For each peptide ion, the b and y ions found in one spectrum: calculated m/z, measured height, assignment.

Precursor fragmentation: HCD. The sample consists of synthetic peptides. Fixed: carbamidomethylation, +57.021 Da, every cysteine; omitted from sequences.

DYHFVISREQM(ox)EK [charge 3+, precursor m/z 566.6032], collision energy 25
147.113 ... 12 y1 / 279.098 ... 6 b2 / 416.156 ... 40 b3 /
462.216 ... 4 y7^2 / 509.759 ... 1 b8^2 / 518.758 ... 12 y8^2 /
563.225 ... 6 b4 / 568.292 ... 37 y9^2 / 574.280 ... 1 b9^2 /
638.309 ... 3 b10^2 / 641.827 ... 100 y10^2 / 662.293 ... 4 b5 /
710.356 ... 50 y11^2 / 775.377 ... 1 b6 / 776.348 ... 7 b12^2

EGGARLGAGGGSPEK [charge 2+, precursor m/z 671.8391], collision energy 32
147.113 ... 33 y1 / 244.093 ... 3 b3 / 276.155 ... 8 y2 /
315.130 ... 1 b4 / 373.208 ... 84 y3 / 442.223 ... 4 b11^2 /
460.240 ... 7 y4 / 471.231 ... 7 b5 / 485.739 ... 5 b12^2 /
517.262 ... 3 y5 / 534.265 ... 3 b13^2 / 550.296 ... 1 y12^2 /
574.283 ... 4 y6 / 578.807 ... 5 y13^2 / 584.315 ... 3 b6 /
598.786 ... 5 b14^2 / 607.318 ... 42 y14^2 / 631.305 ... 8 y7 /
641.337 ... 5 b7 / 702.342 ... 3 y8 / 712.374 ... 9 b8 /
759.363 ... 13 y9 / 769.395 ... 6 b9 / 826.417 ... 7 b10 /
872.447 ... 11 y10 / 883.438 ... 19 b11 / 970.470 ... 100 b12 /
1028.548 ... 1 y11 / 1067.523 ... 1 b13 / 1196.565 ... 41 b14

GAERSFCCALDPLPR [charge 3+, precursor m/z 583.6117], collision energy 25
129.066 ... 2 b2 / 241.658 ... 14 y4^2 / 272.172 ... 6 y2 /
299.171 ... 4 y5^2 / 385.256 ... 2 y3 / 404.674 ... 4 b7^2 /
414.210 ... 2 b4 / 482.309 ... 100 y4 / 484.689 ... 11 b8^2 /
501.242 ... 2 b5 / 520.208 ... 23 b9^2 / 551.263 ... 1 y9^2 /
576.750 ... 5 b10^2 / 597.336 ... 36 y5 / 634.263 ... 5 b11^2 /
648.310 ... 7 b6 / 710.420 ... 20 y6 / 781.457 ... 8 y7 /
808.341 ... 8 b7 / 810.885 ... 2 y13^2 / 941.487 ... 4 y8 /
968.371 ... 4 b8 / 1039.408 ... 14 b9 / 1152.492 ... 2 b10 /
1267.519 ... 3 b11

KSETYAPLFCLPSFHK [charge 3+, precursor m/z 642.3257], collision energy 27
147.113 ... 4 y1 / 284.172 ... 7 y2 / 308.166 ... 13 y5^2 /
340.666 ... 4 b6^2 / 345.177 ... 1 b3 / 364.708 ... 5 y6^2 /
389.193 ... 17 b7^2 / 431.240 ... 2 y3 / 444.723 ... 8 y7^2 /
445.735 ... 4 b8^2 / 446.225 ... 2 b4 / 518.258 ... 13 y8^2 /
519.269 ... 8 b9^2 / 599.284 ... 6 b10^2 / 609.288 ... 6 b5 /
615.325 ... 100 y5 / 623.326 ... 17 y10^2 / 655.826 ... 2 b11^2 /
658.845 ... 3 y11^2 / 680.325 ... 50 b6 / 728.409 ... 24 y6 /
777.378 ... 3 b7 / 855.421 ... 2 y14^2 / 888.440 ... 36 y7 /
889.932 ... 3 b15^2 / 890.462 ... 50 b8 / 898.937 ... 5 y15^2 /
1035.508 ... 21 y8 / 1037.530 ... 19 b9 / 1148.592 ... 4 y9 /
1197.561 ... 10 b10 / 1245.645 ... 5 y10 / 1310.645 ... 4 b11

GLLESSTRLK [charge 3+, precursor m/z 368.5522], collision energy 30
147.113 ... 11 y1 / 171.113 ... 17 b2 / 260.197 ... 4 y2 /
284.197 ... 1 b3 / 302.692 ... 5 y5^2 / 346.208 ... 20 y6^2 /
410.730 ... 11 y7^2 / 416.298 ... 5 y3 / 467.272 ... 16 y8^2 /
517.346 ... 13 y4 / 604.378 ... 28 y5 / 691.410 ... 100 y6 /
820.452 ... 36 y7